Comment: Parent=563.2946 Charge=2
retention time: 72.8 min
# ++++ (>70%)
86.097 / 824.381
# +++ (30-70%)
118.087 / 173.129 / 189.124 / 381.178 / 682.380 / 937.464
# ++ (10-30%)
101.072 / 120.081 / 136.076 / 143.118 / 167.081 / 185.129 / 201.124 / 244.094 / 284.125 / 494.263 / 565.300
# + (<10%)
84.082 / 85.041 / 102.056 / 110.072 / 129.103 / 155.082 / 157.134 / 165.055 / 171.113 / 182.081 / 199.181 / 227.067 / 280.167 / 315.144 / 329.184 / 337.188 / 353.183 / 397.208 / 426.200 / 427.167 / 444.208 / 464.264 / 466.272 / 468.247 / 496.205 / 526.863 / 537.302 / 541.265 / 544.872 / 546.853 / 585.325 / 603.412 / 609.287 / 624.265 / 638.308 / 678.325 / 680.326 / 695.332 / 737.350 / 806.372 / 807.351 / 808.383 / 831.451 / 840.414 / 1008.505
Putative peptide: SLQDPPGELAV
Match confidence: 99%
Modifications: none
Chemical formula: C49H80N12O18
Share of listed intensity explained: 72%
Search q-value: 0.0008
Species: Homo sapiens
Measured neutral mass: 1124.575 Da
Order not fixed by the main ion series: S1-L2, P6-G7
Annotation:
86.097	immonium L/I
824.381	b8+
189.124	y2+
173.129	a2+
381.178	int. PPGE
682.380	y7+
118.087	y1+
937.464	b9+
244.094	int. QD
494.263	int. PPGEL
201.124	b2+
101.072	immonium Q
565.300	int. PPGELA
185.129	int. LA
284.125	int. PGE
397.208	int. PGEL
444.208	b4+
695.332	b7+
585.325	y6+
102.056	immonium E
806.372	b8-H2O+
157.134	int. LA-CO
329.184	b3+
1008.505	b10+
468.247	int. PGELA
155.082	int. PG
541.265	b5+
807.351	b8-NH3+
426.200	b4-H2O+
171.113	y2-H2O+

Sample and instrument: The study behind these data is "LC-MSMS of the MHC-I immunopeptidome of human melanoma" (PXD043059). Organism of origin: Homo sapiens. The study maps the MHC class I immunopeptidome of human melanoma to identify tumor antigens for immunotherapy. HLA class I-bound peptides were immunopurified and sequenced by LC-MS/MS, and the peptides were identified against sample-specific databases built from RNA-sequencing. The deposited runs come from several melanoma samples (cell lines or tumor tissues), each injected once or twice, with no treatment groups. Sample conditions: extract: MHC class I immunoprecipitated peptides. Data were acquired on peptides that had not been treated with a protease. Instrument = orbitrap.